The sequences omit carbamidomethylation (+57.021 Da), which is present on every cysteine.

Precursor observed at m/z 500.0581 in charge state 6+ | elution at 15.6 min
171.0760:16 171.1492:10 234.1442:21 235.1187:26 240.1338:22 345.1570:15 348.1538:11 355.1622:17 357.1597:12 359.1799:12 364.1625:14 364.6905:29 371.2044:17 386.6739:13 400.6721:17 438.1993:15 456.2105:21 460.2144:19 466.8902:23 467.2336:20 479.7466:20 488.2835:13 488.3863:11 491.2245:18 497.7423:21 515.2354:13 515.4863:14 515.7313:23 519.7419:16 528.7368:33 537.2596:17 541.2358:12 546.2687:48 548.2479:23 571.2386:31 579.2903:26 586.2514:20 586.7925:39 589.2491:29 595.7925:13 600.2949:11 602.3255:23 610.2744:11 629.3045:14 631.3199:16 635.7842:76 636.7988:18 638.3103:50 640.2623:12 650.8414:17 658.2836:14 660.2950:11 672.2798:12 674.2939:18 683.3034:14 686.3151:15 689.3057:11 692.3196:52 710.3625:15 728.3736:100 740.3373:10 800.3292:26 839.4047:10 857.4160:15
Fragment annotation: 234.1442 y(2), 235.1187 internal-PH, 240.1338 b(2)-H2O, 355.1622 b(3)-H2O, 357.1597 internal-MQP, 364.1625 internal-PHE, 364.6905 y(6)++, 371.2044 y(3), 456.2105 b(4)-H2O, 497.7423 y(8)++, 537.2596 y(9)-H2O++, 541.2358 internal-PDRDG, 546.2687 y(9)++, 548.2479 internal-PSPHE, 571.2386 b(5)-H2O, 589.2491 b(5), 629.3045 y(11)-H2O++, 631.3199 y(5), 638.3103 y(11)++, 672.2798 internal-PDRDGM, 692.3196 y(18)+++, 710.3625 y(6)-H2O, 728.3736 y(6), 740.3373 y(20)+++, 839.4047 y(7)-H2O, 857.4160 y(7)
Hits:
#1 EKDTDSTGSPDRDGMQPSPHEPPYHSK (prob. 0.90)
Calculated monoisotopic mass: 2994.3050 Da; Precursor error: -0.0 ppm; Share of listed intensity explained: 48%; Cleavages seen: 11 of 26; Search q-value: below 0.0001; Protein match: SH3-containing GRB2-like protein 3-interacting protein 1 (Sgip1, Q8VD37); Protein's organism: Mus musculus; Order taken from the database: E1-D5, S6-T7, G8-S9, P10-Q16, P17-S18, P23-Y24, S26-K27

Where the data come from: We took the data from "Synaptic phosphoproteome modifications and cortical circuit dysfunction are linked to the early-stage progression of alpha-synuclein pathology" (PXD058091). Taxon: Mus musculus. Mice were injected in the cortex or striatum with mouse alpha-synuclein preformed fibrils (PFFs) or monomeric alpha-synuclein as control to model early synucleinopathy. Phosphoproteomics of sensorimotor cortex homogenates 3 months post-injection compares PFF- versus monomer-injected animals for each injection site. Sample conditions: strain: C57; material: sensorimotor cortex homogenate; treatment: alpha-synuclein preformed fibrils; time: 3 months post-injection; extract: phosphopeptide enrichment (PolyMAC). The protein sample was treated with trypsin for digestion. Spectra were acquired by HCD fragmentation; the instrument was Orbitrap Fusion Lumos.